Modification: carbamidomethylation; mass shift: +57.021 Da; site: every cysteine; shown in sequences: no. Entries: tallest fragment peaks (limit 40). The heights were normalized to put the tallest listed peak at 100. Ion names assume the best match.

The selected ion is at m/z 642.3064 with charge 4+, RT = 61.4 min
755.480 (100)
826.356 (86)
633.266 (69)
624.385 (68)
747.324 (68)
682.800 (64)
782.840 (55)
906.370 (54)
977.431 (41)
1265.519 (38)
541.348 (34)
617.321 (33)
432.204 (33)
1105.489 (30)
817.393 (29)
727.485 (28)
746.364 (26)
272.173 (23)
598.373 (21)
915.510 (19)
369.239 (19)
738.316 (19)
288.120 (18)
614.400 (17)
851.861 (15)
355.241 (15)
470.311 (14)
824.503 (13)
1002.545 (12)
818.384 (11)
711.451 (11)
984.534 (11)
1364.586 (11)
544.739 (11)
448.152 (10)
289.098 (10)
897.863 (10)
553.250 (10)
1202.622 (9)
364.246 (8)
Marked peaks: 272.173 is y2 +PR, 432.204 is y3 +C, 617.321 is y5 +GK, 746.364 is y6 +E, 977.431 is y8 +CA, 1105.489 is y9 +Q, 553.250 is y9++, 1265.519 is y10 +C, 633.266 is y10++, 1364.586 is y11 +V, 682.800 is y11++, 747.324 is y12++ +E, 782.840 is y13++ +A, 826.356 is y14++ +S, 906.370 is y15++ +C, 470.311 is b4, 541.348 is b5 +A, 755.480 is b7 +TL, 915.510 is b8 +C, 1002.545 is b9 +S, 1202.622 is b11 +AE, 544.739 is y9-NH3++, 738.316 is y12-H2O++, 897.863 is y15-NH3++, 624.385 is b6-H2O, 369.239 is b7-H2O++, 984.534 is b9-H2O, 727.485 is a7, 288.120 is internal SAE, 289.098 is internal CQ, 448.152 is internal CSAE
Rank 1: SRLLATLCSAEVCQCAEGKCPR
How sure: 0.99
Molecular formula: C102H176N34O35S4 | Calculated monoisotopic mass: 2565.1920 Da | Explained intensity: 88% | Backbone bonds with an ion: 14 of 21 | Residues the ladder does not order: S1-L4, T6-L7, C15-A16, G18-K19, P21-R22

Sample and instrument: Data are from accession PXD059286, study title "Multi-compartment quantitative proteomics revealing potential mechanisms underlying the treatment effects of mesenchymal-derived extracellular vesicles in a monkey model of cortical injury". Sample origin: Macaca mulatta. Experimental condition: material: depleted plasma; health: cortical injury of primary motor cortex; time: 14 days after injury (before second infusion). Protease for the digest: trypsin. Note that the data were acquired on Orbitrap Fusion Lumos with HCD fragmentation.